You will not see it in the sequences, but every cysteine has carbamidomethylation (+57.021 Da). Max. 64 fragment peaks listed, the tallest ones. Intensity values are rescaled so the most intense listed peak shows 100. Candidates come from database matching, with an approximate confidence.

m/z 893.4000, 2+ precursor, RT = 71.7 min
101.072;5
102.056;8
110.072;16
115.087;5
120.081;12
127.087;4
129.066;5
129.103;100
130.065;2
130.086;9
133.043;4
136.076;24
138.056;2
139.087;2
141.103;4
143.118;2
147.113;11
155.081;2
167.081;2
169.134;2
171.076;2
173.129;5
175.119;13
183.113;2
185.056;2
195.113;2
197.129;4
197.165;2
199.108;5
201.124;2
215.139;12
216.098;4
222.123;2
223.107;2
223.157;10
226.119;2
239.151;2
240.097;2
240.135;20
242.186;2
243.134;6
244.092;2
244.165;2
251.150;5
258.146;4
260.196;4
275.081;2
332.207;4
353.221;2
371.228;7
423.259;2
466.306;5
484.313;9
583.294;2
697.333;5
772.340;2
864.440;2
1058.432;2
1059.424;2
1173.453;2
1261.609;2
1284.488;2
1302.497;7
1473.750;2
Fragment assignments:
immonium E 102.056
y1-H2O 129.103
y1-NH3 130.086
immonium C(cam) 133.043
immonium Y 136.076
y1 147.113
a2 215.139
y2-H2O 242.186
b2 243.134
y2 260.196
b3-H2O 353.221
b3 371.228
y3 423.259
b4-H2O 466.306
b4 484.313
y4 583.294
y5 697.333
y12(2+) 772.340
y8 1058.432
y9 1173.453
y10-H2O 1284.488
y10 1302.497
Proposed peptides:
#1 IEKIEDMDDNCYLK, 90%
Mods: only the fixed ones
Formula: C75H120N18O28S2
Mass error: -6.0 ppm
Explained intensity: 56%
Bond coverage: 10 of 13
Source protein: CD48 antigen (CD48, P09326)
Taxon: Homo sapiens
Residues whose order the peaks leave open: I1-E2, M7-D9

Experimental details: The sample originates from Homo sapiens. Sample conditions: material: peripheral blood mononuclear cells; treatment: untreated control; extract: nuclear proteins; method: Q Exactive LC-MS/MS. Digest: trypsin. These are HCD spectra.